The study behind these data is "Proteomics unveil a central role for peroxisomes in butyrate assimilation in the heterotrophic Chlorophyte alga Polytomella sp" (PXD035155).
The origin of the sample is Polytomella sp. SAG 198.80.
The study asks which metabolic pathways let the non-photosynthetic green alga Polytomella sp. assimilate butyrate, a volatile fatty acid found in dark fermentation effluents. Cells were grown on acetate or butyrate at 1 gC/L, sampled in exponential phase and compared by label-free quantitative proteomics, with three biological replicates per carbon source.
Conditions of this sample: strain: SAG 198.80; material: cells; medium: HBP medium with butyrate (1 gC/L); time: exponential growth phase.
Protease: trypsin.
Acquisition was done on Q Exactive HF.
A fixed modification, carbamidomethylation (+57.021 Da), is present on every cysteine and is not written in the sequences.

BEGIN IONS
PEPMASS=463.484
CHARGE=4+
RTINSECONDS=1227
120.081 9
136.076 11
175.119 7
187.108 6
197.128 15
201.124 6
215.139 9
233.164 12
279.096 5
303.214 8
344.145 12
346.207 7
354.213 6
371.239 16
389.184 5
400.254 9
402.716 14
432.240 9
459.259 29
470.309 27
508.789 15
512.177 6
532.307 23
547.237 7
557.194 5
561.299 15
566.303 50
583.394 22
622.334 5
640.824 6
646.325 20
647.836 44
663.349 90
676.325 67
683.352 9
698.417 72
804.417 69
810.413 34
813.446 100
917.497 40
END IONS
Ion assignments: 136.076 = Imm-Y; 175.119 = y1; 215.139 = a2; 279.096 = internal-YD; 303.214 = y2; 402.716 = y6²⁺; 459.259 = y7²⁺; 508.789 = y8²⁺; 561.299 = y4; 566.303 = y9²⁺; 647.836 = y10²⁺; 676.325 = y5; 683.352 = y11²⁺; 804.417 = y6; 917.497 = y7
Potential peptides:
1. EINEAYDVLKDEEKR	99%
Calculated monoisotopic mass: 1849.9058 Da | Share of listed intensity explained: 42% | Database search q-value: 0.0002 | Measured neutral mass: 1849.907 Da | Stretches of unproven order: E1-E4